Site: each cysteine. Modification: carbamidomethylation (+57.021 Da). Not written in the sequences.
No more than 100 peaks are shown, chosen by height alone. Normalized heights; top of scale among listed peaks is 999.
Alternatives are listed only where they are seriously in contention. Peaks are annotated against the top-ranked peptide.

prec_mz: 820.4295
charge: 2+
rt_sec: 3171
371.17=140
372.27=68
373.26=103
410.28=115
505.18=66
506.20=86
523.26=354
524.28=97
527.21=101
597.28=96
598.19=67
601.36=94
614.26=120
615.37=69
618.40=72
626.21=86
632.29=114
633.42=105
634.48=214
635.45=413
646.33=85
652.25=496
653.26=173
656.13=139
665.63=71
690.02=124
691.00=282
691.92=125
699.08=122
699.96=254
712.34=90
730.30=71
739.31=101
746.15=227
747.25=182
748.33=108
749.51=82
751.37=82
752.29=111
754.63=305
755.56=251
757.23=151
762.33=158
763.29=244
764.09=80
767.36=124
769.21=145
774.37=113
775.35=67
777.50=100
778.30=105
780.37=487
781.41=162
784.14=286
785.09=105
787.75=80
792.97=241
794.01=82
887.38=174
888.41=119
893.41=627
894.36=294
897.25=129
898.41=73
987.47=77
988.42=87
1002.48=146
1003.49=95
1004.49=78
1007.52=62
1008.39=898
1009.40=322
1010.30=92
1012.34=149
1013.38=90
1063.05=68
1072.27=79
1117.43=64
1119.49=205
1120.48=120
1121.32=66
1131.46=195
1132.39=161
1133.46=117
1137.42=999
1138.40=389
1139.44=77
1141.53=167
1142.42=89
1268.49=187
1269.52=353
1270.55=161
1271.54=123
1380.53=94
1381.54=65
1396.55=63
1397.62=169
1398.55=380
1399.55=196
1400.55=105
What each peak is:
523.26 → y4
652.25 → y5
780.37 → y6
893.41 → y7
1008.39 → y8
1137.42 → y9
1269.52 → y10
635.45 → y10^2
1398.55 → y11
699.96 → y11^2
371.17 → b3
632.29 → b5
988.42 → b8
1117.43 → b9
505.18 → y4-H2O
506.20 → y4-NH3
762.33 → y6-H2O
763.29 → y6-NH3
1119.49 → y9-H2O
614.26 → b5-H2O
730.30 → b6-NH3
524.28 → y4 iso1
653.26 → y5 iso1
781.41 → y6 iso1
894.36 → y7 iso1
1009.40 → y8 iso1
1138.40 → y9 iso1
1270.55 → y10 iso1
1399.55 → y11 iso1
Interpretation: LQEK[Label:2H(4)]EDLQELNDR[Label:13C(6)] [99%]
Mods: a SILAC label on K4 and a heavy SILAC label on R13
Chemical formula: C61[13C]6H108[2H]4N20O27
Theoretical neutral mass: 1638.8458 Da
Mass error: -0.8 ppm
Share of listed intensity explained: 49%
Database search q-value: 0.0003
Protein match: Prelamin-A/C (LMNA, P02545)
Position in protein: 29-41

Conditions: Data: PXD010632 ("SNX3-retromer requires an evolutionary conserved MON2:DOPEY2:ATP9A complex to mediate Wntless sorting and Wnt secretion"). The sample was sourced from Homo sapiens. Sample details: strain: RPE-1; material: cell lysate; extract: GFP nanotrap immunoprecipitation; silac channels: GFP (light), GFP-SNX3 (medium), GFP-SNX12 (heavy). The sample was digested using trypsin. How were the spectra acquired? On LTQ Orbitrap Velos, using CID. Fragment masses are of low resolution, good to about 0.5 m/z.